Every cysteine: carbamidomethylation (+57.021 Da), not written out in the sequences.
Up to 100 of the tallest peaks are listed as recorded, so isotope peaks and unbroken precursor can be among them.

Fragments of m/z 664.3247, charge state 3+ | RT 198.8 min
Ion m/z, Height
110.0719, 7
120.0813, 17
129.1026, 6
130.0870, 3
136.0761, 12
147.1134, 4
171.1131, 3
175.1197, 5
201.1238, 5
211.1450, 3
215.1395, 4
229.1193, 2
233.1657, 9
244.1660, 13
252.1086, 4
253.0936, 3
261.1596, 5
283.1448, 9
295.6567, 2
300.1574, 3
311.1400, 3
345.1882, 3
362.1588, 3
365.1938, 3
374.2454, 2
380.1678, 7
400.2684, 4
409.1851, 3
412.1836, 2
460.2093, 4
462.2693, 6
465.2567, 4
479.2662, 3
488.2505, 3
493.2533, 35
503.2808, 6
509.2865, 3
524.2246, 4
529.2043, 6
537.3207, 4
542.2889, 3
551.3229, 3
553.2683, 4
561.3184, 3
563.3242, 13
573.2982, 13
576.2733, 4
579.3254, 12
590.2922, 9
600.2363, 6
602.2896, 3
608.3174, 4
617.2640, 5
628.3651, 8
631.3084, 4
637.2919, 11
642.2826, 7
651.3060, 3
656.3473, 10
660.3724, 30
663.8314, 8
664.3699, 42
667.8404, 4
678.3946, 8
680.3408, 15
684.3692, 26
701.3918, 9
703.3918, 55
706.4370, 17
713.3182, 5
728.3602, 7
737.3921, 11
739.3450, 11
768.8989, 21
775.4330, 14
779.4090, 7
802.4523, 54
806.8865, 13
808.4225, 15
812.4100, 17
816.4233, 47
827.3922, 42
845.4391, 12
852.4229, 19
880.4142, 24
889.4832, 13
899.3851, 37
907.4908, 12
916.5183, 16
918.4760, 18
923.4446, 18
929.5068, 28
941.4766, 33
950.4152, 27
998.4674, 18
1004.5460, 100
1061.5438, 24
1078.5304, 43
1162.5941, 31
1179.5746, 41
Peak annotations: 175.1197 = y1, 409.1851 = y3, 637.2919 = y5, 880.4142 = y7, 253.0936 = b2, 529.2043 = b4, 642.2826 = b5, 713.3182 = b6, 899.3851 = b8, 998.4674 = b9, 345.1882 = y3-CH4SO, 701.3918 = y6-CH4SO, 816.4233 = y7-CH4SO, 929.5068 = y8-CH4SO, 488.2505 = y8-H2O++, 573.2982 = y10-H2O++, 631.3084 = y11-NH3++, 110.0719 = immonium H, 120.0813 = immonium F
Interpretation: HDEFLADAVIDKLDSM(ox)R
Confidence in the match: probable
Molecular formula: C85H135N23O30S
Mass error: +2.8 ppm
Explained intensity: 19%
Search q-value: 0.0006
Precursor neutral mass: 1989.952 Da
Probable second peptide in the scan: FYTLVQHVPVASFENLK/3 at m/z 664.69, with 147.1134 = y1, 311.1400 = b2, 412.1836 = b3, 503.2808 = y4, 808.4225 = y7, 907.4908 = y8

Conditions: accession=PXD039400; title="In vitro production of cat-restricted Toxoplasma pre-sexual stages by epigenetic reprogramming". The study covers Homo sapiens and Toxoplasma gondii RH. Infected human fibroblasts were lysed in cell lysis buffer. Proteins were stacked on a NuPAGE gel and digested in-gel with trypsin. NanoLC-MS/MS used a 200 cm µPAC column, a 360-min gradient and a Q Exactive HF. Sample conditions: strain: RH AP2XII-1 mAID / AP2XI-2 mAID; material: infected human foreskin fibroblast cells; genotype: AP2XII-1 and AP2XI-2 conditional double knockdown (auxin-inducible degron); treatment: indole-3-acetic acid (AP2 depletion); time: 48 h; medium: DMEM with 10% fetal bovine serum. Cleavage enzyme: trypsin. Mass spectrometer: Q Exactive HF.